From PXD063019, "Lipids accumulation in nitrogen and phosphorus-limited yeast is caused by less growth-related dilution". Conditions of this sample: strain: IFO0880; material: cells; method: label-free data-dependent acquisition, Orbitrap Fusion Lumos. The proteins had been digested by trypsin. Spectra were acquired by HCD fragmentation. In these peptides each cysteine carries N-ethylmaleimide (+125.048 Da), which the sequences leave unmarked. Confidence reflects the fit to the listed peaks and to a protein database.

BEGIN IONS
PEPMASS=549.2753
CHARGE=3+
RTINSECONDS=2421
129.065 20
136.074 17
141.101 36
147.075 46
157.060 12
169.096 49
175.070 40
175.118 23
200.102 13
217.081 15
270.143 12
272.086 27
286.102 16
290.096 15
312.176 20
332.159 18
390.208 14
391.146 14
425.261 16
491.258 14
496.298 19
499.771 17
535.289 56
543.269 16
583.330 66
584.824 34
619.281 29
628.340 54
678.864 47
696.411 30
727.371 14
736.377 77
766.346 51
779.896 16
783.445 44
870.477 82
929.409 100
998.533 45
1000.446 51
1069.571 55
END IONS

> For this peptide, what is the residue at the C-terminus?
Arginine, i.e. R.

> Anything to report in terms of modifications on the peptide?
None.

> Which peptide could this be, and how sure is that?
{"SSDTSVAQSSLSAIHR": "confident, 99%"}

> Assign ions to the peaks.
175.118 = y(1) | 312.176 = y(2) | 425.261 = y(3) | 496.298 = y(4) | 583.330 = y(5) | 696.411 = y(6) | 783.445 = y(7) | 870.477 = y(8) | 998.533 = y(9) | 499.771 = y(9)²⁺ | 1069.571 = y(10) | 535.289 = y(10)²⁺ | 584.824 = y(11)²⁺ | 628.340 = y(12)²⁺ | 678.864 = y(13)²⁺ | 736.377 = y(14)²⁺ | 779.896 = y(15)²⁺ | 175.070 = b(2) | 290.096 = b(3) | 391.146 = b(4) | 491.258 = y(9)-NH3²⁺ | 727.371 = y(14)-H2O²⁺ | 157.060 = b(2)-H2O | 272.086 = b(3)-H2O | 147.075 = a(2) | 543.269 = parent-H2O³⁺ | 200.102 = int(AQ) | 217.081 = int(DT)